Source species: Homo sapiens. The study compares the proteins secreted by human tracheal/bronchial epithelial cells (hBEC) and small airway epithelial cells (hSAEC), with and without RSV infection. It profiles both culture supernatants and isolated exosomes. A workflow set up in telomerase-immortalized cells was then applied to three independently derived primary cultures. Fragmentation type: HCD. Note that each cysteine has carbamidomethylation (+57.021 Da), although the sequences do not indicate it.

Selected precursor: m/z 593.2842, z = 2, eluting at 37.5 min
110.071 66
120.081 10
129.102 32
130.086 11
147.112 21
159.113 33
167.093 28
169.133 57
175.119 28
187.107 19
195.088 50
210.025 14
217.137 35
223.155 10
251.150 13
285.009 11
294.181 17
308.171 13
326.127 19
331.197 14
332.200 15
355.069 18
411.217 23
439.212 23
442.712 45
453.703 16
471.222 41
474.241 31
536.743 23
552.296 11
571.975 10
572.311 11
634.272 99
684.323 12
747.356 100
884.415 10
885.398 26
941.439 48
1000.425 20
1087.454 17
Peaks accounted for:
110.071: immonium H
167.093: int GH-CO
175.119: y1
195.088: int GH
217.137: a2
223.155: int HL-CO
251.150: int HL
308.171: int GHL
326.127: int MGH
411.217: a4
439.212: b4
442.712: y7++
471.222: y8++
474.241: y4
536.743: y9++
552.296: b5
634.272: y5
747.356: y6
884.415: y7
941.439: y8
ID: LMGHLCGNQR (confidence 99%)
Modifications: only the fixed ones
Molecular formula: C47H80N18O14S2
Error: -0.4 ppm
Backbone bonds with an ion: 7 of 9
From protein: Extracellular matrix protein 1 (ECM1, Q16610)
Residues: 421-430
Neutral mass: 1184.554 Da